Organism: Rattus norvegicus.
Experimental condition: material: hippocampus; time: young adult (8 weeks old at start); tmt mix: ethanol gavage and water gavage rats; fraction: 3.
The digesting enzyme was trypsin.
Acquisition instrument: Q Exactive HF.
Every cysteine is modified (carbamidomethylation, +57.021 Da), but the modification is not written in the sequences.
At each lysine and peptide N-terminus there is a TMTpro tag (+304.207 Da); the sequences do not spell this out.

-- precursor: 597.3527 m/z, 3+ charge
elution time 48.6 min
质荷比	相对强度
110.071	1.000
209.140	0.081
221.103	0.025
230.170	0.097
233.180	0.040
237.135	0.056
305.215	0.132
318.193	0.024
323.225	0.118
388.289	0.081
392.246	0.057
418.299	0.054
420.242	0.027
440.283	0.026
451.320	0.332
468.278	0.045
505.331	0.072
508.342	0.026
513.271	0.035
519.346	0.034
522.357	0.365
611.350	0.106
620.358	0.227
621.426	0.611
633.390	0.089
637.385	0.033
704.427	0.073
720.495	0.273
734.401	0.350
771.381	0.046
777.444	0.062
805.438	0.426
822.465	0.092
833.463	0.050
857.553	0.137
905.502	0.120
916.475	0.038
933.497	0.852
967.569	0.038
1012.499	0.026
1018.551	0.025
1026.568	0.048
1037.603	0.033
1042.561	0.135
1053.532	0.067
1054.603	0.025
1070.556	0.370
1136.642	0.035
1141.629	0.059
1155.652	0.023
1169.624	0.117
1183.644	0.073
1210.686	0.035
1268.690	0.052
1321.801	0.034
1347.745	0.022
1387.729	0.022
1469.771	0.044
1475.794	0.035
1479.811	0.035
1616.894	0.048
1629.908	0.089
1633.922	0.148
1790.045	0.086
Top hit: SLDNAQHVVAK
Assignment confidence: secure
Close rivals: none
Modified residues: only the fixed ones
Chemical formula: C66[13C]14H134N18[15N]4O23
Error: +1.1 ppm
Explained intensity: 76%
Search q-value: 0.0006
Peptide ends: one end was not made by the enzyme
Residues the ladder does not order: none
Fragment ions: 110.071 = imm(H); 209.140 = internal-HV-CO; 237.135 = internal-HV; 305.215 = tag ion; 392.246 = b1; 451.320 = y1; 505.331 = b2; 522.357 = y2; 620.358 = b3; 621.426 = y3; 720.495 = y4; 734.401 = b4; 777.444 = a5; 805.438 = b5; 857.553 = y5; 905.502 = a6; 916.475 = b6-NH3; 933.497 = b6; 1042.561 = a7; 1053.532 = b7-NH3; 1070.556 = b7; 1141.629 = a8; 1169.624 = b8; 1268.690 = b9; 1790.045 = precursor